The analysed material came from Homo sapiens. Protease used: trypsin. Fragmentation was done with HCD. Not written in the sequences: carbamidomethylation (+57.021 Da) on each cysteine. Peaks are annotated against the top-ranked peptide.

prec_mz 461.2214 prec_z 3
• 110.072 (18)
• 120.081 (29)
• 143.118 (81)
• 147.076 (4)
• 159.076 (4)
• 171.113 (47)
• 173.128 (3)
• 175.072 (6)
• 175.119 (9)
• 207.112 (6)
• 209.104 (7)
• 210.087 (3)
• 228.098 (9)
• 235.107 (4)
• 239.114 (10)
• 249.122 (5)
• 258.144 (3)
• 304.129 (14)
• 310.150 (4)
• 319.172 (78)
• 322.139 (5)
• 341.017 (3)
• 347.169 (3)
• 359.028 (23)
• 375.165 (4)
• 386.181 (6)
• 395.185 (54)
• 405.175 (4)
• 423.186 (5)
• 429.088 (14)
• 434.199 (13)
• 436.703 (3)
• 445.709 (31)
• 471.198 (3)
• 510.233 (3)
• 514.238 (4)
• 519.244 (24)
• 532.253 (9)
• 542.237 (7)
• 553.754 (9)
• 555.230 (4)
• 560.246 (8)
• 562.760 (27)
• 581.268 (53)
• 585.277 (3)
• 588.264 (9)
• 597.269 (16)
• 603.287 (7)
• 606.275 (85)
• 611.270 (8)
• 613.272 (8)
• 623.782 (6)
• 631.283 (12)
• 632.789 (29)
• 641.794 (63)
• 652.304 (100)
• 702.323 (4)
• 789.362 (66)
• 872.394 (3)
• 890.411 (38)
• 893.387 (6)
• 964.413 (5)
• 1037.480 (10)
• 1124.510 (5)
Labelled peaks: 175.119: y1, 319.172: y3, 434.199: y4, 581.268: y5, 652.304: y6, 789.362: y7, 395.185: y7(2+), 890.411: y8, 445.709: y8(2+), 1037.480: y9, 519.244: y9(2+), 1124.510: y10, 562.760: y10(2+), 606.275: y11(2+), 641.794: y12(2+), 171.113: b2, 258.144: b3, 386.181: y7-H2O(2+), 872.394: y8-H2O, 436.703: y8-H2O(2+), 510.233: y9-H2O(2+), 553.754: y10-H2O(2+), 597.269: y11-H2O(2+), 632.789: y12-H2O(2+), 143.118: a2, 147.076: internal SS-CO, 159.076: internal AS, 175.072: internal SS, 207.112: internal SF-CO, 209.104: internal HA, 235.107: internal SF, 239.114: internal TH, 249.122: internal FT, 304.129: internal SSF-H2O, 310.150: internal THA, 322.139: internal SSF, 423.186: internal SSFT, 471.198: internal HAFD, 110.072: imm H, 120.081: imm F
Candidate sequences:
1. VASSFTHAFDGSR - confident
PTMs: none
Molecular formula: C60H88N18O20
Precursor mass error: +0.1 ppm
Backbone bonds with an ion: 11 of 12
Source protein: BPI fold-containing family B member 3 (BPIFB3, P59826)
Residues: 407-419
Protein's organism: Homo sapiens
Precursor neutral mass: 1380.642 Da
Residues whose order the peaks leave open: G11-S12